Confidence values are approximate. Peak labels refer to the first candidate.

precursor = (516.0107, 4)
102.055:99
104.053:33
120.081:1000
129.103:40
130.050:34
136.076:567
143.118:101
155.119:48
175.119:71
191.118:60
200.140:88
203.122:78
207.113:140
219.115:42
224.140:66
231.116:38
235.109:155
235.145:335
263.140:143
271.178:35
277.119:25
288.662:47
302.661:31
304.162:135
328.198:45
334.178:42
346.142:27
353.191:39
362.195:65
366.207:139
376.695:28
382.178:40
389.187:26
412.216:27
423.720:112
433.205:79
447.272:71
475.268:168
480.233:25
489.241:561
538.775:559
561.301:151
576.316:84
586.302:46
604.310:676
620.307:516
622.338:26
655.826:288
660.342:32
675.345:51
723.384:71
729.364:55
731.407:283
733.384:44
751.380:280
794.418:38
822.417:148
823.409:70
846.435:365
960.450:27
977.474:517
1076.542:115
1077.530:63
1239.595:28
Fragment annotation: 175.119 y1 +R; 304.162 y2 +E; 433.205 y3 +E; 561.301 y4 +K; 731.407 y6 +GL; 366.207 y6++; 846.435 y7 +D; 423.720 y7++; 977.474 y8 +M; 489.241 y8++; 1076.542 y9 +V; 538.775 y9++; 620.307 y10++ +Y; 655.826 y11++ +A; 729.364 y12++ +F; 200.140 b2 +GK(me); 271.178 b3 +A; 328.198 b4 +G; 475.268 b5 +F; 604.310 b6 +E; 302.661 b6++; 751.380 b7 +F; 822.417 b8 +A; 960.450 y8-NH3; 480.233 y8-H2O++; 586.302 b6-H2O; 447.272 a5; 576.316 a6; 723.384 a7; 794.418 a8; 191.118 FA-CO internal; 203.122 VM-CO internal; 207.113 AY-CO internal; 219.115 FA internal; 231.116 VM internal; 235.109 AY internal; 235.145 YV-CO internal; 263.140 YV internal; 277.119 FE internal; 334.178 AYV internal; 346.142 VMD internal; 382.178 FAY internal; 102.055 imm E; 104.053 imm M; 120.081 imm F; 136.076 imm Y
Likeliest peptide: GK(me)AGFEFAYVMDGLKEER
Confidence in the match: very likely, 90%
Chemical formula: C93H141N23O28S; Monoisotopic mass: 2060.0037 Da; Precursor error: +4.8 ppm; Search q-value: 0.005; Source protein: Elongation factor 1-alpha (tuf, Q6LXI1); Location: 50-67; Species: Methanococcus maripaludis; Neutral mass: 2060.014 Da

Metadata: The study covers Nitratidesulfovibrio vulgaris str. Hildenborough and Methanococcus maripaludis S2. Conditions of this sample: treatment: monoculture; material: whole cells; medium: CCMA medium, anaerobic, 37 °C; time: stationary phase. The peptides come from proteins digested with trypsin. Run on Orbitrap Exploris 480, fragmented with HCD.